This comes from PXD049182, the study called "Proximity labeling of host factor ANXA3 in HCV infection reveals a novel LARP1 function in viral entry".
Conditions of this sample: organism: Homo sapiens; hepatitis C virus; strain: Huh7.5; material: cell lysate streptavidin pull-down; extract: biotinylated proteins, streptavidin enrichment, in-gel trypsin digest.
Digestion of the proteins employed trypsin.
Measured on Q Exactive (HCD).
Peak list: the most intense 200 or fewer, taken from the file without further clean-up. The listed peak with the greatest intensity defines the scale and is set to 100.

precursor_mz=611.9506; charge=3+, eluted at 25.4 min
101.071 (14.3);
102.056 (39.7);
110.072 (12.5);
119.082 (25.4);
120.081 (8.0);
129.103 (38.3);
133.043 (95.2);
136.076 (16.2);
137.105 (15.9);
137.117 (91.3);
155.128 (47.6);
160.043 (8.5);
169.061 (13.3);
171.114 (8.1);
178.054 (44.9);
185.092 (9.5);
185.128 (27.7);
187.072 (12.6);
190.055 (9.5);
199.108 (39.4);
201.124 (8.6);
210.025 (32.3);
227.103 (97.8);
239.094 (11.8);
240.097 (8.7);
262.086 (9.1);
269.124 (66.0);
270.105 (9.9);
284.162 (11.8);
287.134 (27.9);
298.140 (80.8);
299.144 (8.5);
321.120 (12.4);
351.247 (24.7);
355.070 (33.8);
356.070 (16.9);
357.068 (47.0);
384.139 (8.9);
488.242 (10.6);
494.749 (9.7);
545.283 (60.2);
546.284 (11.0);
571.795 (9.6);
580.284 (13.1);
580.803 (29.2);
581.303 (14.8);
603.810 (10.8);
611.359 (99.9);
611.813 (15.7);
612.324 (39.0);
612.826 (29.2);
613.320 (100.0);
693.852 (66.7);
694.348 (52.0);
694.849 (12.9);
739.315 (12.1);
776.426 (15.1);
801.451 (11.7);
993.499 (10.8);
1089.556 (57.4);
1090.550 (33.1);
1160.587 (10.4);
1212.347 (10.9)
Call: EGTC[+57.0215]PEAPTDEC[+57.0215]K[+8.0142]PVK[+8.0142]
Conf.: good
Modifications: carbamidomethylation on C4, carbamidomethylation on C12, a heavy SILAC label on K13 and a heavy SILAC label on K16
Theoretical neutral mass: 1832.8255 Da
Error: +2.4 ppm
Intensity explained: 44%
Bond coverage: 7 of 15
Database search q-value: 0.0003
Source protein: Serotransferrin (TF, P02787)
Fragment ions: 102.056 (a1); 133.043 (imm(C(cam))); 137.117 (y1-H2O); 155.128 (y1); 169.061 (b2-H2O); 187.072 (b2); 270.105 (b3-H2O); 298.140 (int PEA); 299.144 (int PEA isotope); 351.247 (y3); 488.242 (y8-NH3 2+); 545.283 (y9 2+); 571.795 (y10-H2O 2+); 580.803 (y10 2+); 581.303 (y10 2+ isotope); 693.852 (y12 2+); 694.348 (y12 2+ isotope); 694.849 (y12 2+ 2nd isotope); 739.315 (int PTDEC[+57.0215]K[+8.0142]); 776.426 (y6); 1089.556 (y9); 1090.550 (y9 isotope); 1160.587 (y10)